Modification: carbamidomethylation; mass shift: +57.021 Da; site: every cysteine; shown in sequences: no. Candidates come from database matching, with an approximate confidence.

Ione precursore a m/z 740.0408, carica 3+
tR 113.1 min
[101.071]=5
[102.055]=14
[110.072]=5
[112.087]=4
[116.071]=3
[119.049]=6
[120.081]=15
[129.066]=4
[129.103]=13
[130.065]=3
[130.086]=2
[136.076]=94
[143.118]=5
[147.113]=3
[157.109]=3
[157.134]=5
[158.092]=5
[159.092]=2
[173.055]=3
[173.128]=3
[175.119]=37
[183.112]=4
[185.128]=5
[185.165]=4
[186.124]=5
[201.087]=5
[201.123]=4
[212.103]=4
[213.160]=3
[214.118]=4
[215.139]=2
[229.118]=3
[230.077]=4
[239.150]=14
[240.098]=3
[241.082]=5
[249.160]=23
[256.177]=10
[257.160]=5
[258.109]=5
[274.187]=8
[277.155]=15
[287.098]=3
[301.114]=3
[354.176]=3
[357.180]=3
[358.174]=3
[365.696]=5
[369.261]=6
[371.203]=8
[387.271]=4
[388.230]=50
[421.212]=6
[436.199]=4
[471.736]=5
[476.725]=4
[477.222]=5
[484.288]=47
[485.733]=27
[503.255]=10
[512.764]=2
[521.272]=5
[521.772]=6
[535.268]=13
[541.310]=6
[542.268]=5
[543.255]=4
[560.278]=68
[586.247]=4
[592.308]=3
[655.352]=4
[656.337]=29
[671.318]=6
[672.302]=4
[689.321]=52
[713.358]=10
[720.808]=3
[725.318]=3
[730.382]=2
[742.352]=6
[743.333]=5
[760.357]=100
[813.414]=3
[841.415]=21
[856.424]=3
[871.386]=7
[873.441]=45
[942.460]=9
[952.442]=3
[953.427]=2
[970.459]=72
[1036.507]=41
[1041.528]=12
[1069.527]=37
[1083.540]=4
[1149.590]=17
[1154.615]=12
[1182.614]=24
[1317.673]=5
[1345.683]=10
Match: VRIN(deam)GDGQEVLYLAEGDNVR [0.99]
Modified residues: deamidation on N4; Molecular formula: C94H152N28O34; Calculated mass: 2217.1026 Da; Matched intensity: 88%; Precursor neutral mass: 2217.101 Da; Order not shown by the fragments: V1-R2
Fragment matches: 101.07 -> Imm-Q | 102.06 -> Imm-E | 112.09 -> Imm-R-NH3 | 120.08 -> b2-NH3++ | 136.08 -> Imm-Y | 157.11 -> y1-H2O+ | 157.13 -> internal LA-CO | 158.09 -> y1-NH3+ | 173.06 -> internal N(deam)G | 175.12 -> y1+ | 185.13 -> internal LA | 185.17 -> internal VL-CO | 186.12 -> internal NV-CO | 201.09 -> internal AE | 201.12 -> internal IN(deam)-CO | 213.16 -> internal VL | 214.12 -> internal NV | 229.12 -> internal IN(deam) | 230.08 -> internal DN | 239.15 -> b2-NH3+ | 240.10 -> internal QE-H2O | 249.16 -> internal LY-CO | 256.18 -> b2+ | 257.16 -> y2-NH3+ | 258.11 -> internal QE | 274.19 -> y2+ | 277.16 -> internal LY | 287.10 -> internal GDN | 301.11 -> internal DGQ | 357.18 -> b7++ | 369.26 -> b3+ | 371.20 -> y3-NH3+ | 388.23 -> y3+ | 421.21 -> b8++ | 476.73 -> b9-H2O++ | 477.22 -> b9-NH3++ | 484.29 -> b4+ | 485.73 -> b9++ | 503.26 -> y4+ | 535.27 -> b10++ | 541.31 -> b5+ | 542.27 -> y5-H2O+ | 543.26 -> y5-NH3+ | 560.28 -> y5+ | 656.34 -> b6+ | 689.32 -> y6+ | 713.36 -> b7+ | 742.35 -> y7-H2O+ | 743.33 -> y7-NH3+ | 760.36 -> y7+ | 841.42 -> b8+ | 856.42 -> y8-NH3+ | 873.44 -> y8+ | 942.46 -> a9+ | 952.44 -> b9-H2O+ | 953.43 -> b9-NH3+ | 970.46 -> b9+ | 1036.51 -> y9+ | 1041.53 -> a10+ | 1069.53 -> b10+ | 1149.59 -> y10+ | 1154.62 -> a11+ | 1182.61 -> b11+ | 1317.67 -> a12+ | 1345.68 -> b12+

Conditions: Organism(s): Homo sapiens. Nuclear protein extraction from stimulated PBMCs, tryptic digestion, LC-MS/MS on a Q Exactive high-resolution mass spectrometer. Conditions of this sample: material: peripheral blood mononuclear cells; treatment: inflammatory stimulation; extract: nuclear proteins; method: Q Exactive LC-MS/MS. Fragmented by HCD.